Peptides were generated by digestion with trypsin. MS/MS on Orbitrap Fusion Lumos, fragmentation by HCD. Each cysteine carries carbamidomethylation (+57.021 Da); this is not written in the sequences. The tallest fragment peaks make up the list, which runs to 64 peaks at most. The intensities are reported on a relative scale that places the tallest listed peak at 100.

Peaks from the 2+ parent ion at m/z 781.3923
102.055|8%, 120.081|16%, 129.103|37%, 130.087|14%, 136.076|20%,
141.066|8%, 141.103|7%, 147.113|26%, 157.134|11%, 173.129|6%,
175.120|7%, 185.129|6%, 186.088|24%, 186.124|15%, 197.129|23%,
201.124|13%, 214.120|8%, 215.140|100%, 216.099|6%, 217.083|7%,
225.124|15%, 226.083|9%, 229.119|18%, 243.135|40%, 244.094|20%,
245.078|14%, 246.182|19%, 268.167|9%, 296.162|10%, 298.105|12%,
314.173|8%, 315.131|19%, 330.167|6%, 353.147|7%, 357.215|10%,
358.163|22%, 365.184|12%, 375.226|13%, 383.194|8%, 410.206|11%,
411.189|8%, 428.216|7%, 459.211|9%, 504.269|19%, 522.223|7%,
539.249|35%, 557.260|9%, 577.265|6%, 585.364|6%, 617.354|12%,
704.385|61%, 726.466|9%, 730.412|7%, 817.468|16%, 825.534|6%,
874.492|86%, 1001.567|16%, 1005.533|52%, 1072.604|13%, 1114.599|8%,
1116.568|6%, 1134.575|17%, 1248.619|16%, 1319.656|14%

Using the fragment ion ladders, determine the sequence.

Precursor m/z = 781.3923, charge = 2+, neutral mass = 1560.770 Da.

From the C-terminus, the y series, with water plus one proton (19.018) as its origin:
y1 147.113: +128.095 = K
y2 246.182: +99.069 = V
y3 375.226: +129.044 = E
y4 504.269: +129.043 = E
y5 617.354: +113.085 = L/I
y6 704.385: +87.031 = S
y7 817.468: +113.083 = L/I
y8 874.492: +57.024 = G
y9 1005.533: +131.041 = M
y10 1134.575: +129.042 = E
y11 1248.619: +114.044 = N
y12 1319.656: +71.037 = A
Whole peptide (MH+) minus the last y ion: 242.12 = possibly E + L/I, or K + N, or N + Q (order not shown)

b ions in order from the N-terminus, measured from a proton (1.007):
b2 243.135: +242.128 = possibly E + L/I, or K + N (order not shown)
b3 314.173: +71.038 = A
b4 428.216: +114.043 = N
b5 557.260: +129.044 = E

Result: (242.128 Da)ANEMGLSLEEVK, incomplete where a mass is shown. L stands for leucine or isoleucine, which have the same mass.

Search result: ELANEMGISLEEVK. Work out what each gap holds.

242.128: EL, 242.127 by calculation
Calculated mass 1560.771 Da; observed 1560.770 Da.

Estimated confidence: high
Assignments: 147.113 -> y1, 246.182 -> y2, 375.226 -> y3, 504.269 -> y4, 617.354 -> y5, 704.385 -> y6, 817.468 -> y7, 874.492 -> y8, 1005.533 -> y9, 1134.575 -> y10, 1248.619 -> y11, 1319.656 -> y12, 243.135 -> b2, 314.173 -> b3, 428.216 -> b4, 557.260 -> b5, 129.103 -> y1-H2O, 130.087 -> y1-NH3, 357.215 -> y3-H2O, 1116.568 -> y10-H2O, 225.124 -> b2-H2O, 296.162 -> b3-H2O, 410.206 -> b4-H2O, 411.189 -> b4-NH3, 539.249 -> b5-H2O, 102.055 -> a1, 215.140 -> a2, 157.134 -> internal-LA-CO, 173.129 -> internal-IS-CO, 185.129 -> internal-LA, 186.088 -> internal-AN, 201.124 -> internal-IS, 216.099 -> internal-NE-CO, 226.083 -> internal-NE-H2O, 244.094 -> internal-NE, 315.131 -> internal-ANE, 330.167 -> internal-SLE, 459.211 -> internal-SLEE
Further peaks fit a co-eluting peptide: LDEMAGTIQNDILK [z=2] - 229.119 -> b2, 358.163 -> b3, 730.412 -> y6, 1001.567 -> y9, 1072.604 -> y10